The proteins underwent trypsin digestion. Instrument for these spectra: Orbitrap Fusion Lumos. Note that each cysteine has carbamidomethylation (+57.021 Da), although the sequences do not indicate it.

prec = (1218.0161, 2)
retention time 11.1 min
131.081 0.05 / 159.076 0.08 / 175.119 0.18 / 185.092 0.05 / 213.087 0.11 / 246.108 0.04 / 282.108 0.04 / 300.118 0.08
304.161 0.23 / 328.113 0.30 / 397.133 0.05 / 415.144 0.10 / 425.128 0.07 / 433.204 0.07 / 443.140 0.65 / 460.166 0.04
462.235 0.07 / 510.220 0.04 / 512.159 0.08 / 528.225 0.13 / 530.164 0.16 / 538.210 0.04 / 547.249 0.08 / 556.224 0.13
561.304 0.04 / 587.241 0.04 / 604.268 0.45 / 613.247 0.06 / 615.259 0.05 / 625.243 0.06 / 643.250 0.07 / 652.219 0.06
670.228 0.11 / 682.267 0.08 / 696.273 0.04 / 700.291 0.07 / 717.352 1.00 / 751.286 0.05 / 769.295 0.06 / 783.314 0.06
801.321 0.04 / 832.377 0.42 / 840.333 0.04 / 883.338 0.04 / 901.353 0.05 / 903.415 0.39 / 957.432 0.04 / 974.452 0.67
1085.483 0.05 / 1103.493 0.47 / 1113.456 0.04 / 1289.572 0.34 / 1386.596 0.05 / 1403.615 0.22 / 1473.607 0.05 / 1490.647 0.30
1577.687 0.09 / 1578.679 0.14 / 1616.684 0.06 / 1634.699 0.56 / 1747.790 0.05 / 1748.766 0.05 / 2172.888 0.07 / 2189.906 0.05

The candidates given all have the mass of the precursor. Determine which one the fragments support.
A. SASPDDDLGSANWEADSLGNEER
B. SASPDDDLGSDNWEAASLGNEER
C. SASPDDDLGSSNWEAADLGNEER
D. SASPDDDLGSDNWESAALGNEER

Final answer: C, SASPDDDLGSSNWEAADLGNEER. Compare the matched b and y ions: 14 for A, 14 for B, 20 for C and 14 for D.

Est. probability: 99%
What each peak is: a2 (131.081) | b2 (159.076) | y1 (175.119) | internal SP (185.092) | internal PD (213.087) | b3 (246.108) | internal SPD-H2O (282.108) | internal SPD (300.118) | y2 (304.161) | internal PDD (328.113) | internal SPDD (415.144) | y3 (433.204) | internal PDDD (443.140) | y4 (547.249) | internal PDDDL (556.224) | y5-NH3 (587.241) | y5 (604.268) | internal PDDDLG (613.247) | b7-H2O (670.228) | y6 (717.352) | b8-H2O (783.314) | b8 (801.321) | y7 (832.377) | b9-H2O (840.333) | y8 (903.415) | y9-NH3 (957.432) | y9 (974.452) | y10-H2O (1085.483) | y10 (1103.493) | y11 (1289.572) | y12-NH3 (1386.596) | y12 (1403.615) | y13 (1490.647) | y14 (1577.687) | y14 iso1 (1578.679) | y15-H2O (1616.684) | y15 (1634.699) | y16 (1747.790) | y20-NH3 (2172.888) | y20 (2189.906)